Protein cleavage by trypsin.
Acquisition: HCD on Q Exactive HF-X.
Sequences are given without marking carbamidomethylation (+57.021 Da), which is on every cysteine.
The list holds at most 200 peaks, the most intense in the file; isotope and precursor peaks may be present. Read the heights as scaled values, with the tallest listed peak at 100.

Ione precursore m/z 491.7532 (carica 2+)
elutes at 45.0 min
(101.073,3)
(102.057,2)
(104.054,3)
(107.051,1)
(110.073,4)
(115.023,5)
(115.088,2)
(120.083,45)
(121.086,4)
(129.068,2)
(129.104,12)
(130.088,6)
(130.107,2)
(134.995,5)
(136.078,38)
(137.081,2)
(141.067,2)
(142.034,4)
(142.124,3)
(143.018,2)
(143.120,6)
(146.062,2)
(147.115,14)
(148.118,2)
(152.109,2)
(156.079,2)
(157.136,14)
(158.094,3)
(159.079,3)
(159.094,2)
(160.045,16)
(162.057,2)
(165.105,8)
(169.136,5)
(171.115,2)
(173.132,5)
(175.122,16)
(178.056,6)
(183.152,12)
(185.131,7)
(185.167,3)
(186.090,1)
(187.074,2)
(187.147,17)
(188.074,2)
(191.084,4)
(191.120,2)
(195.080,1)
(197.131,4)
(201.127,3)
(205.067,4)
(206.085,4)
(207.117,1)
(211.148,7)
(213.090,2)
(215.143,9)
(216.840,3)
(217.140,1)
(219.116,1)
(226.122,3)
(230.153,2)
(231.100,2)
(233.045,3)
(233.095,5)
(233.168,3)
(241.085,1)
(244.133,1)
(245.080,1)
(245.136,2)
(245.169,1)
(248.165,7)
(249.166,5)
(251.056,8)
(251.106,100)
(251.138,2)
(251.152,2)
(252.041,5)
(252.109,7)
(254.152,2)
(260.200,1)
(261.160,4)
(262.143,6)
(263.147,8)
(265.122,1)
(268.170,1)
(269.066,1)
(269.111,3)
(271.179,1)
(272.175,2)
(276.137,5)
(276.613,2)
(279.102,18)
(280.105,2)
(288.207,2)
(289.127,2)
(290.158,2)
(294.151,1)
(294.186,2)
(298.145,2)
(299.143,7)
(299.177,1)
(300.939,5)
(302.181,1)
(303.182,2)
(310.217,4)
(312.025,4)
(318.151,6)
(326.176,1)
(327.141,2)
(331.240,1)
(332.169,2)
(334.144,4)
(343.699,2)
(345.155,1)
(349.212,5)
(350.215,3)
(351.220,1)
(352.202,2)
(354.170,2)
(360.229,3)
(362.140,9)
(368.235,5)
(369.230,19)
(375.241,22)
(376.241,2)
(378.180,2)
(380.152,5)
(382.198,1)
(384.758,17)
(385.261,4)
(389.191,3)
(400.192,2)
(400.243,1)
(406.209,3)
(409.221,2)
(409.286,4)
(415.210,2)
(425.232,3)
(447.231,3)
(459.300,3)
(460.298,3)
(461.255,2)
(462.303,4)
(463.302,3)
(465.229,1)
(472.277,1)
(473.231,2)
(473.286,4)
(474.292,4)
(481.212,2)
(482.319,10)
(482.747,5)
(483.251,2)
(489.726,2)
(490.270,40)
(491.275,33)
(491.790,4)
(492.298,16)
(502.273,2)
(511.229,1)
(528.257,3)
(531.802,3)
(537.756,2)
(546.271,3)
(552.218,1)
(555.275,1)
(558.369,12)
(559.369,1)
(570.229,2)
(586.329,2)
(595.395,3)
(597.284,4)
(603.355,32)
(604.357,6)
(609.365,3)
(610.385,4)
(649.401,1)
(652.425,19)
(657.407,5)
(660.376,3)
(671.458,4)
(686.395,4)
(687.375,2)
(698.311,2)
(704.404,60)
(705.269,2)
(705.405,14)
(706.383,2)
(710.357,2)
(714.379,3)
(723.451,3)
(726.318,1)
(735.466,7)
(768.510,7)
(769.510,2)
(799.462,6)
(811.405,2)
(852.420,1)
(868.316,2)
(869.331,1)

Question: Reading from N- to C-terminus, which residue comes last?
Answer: Residue: arginine (R).

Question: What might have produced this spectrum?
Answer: DYTLDSLR, probability 0.85

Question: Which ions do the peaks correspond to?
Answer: 175.12 y1+ +R, 288.21 y2+ +L, 375.24 y3+ +S, 603.36 y5+ +LD, 302.18 y5++, 704.40 y6+ +T, 279.10 b2+ +DY, 380.15 b3+ +T, 158.09 y1-NH3+, 271.18 y2-NH3+, 586.33 y5-NH3+, 686.40 y6-H2O+, 687.38 y6-NH3+, 343.70 y6-H2O++, 425.23 y7-H2O++, 362.14 b3-H2O+, 251.11 a2+, 482.75 prec-H2O++, 136.08 imm. Y, 137.08 imm. Y isotope, 280.11 b2+ isotope, 376.24 y3+ isotope, 483.25 prec-H2O++ isotope, 604.36 y5+ isotope, 705.41 y6+ isotope
Apparently also in the isolation window: AIM(ox)GLLPPR [z=2] - 185.13 b2+, 272.18 y2+, 332.17 b3+, 369.23 y3+, 389.19 b4+, 482.32 y4+, 502.27 b5+, 652.43 y6+, 799.46 y7+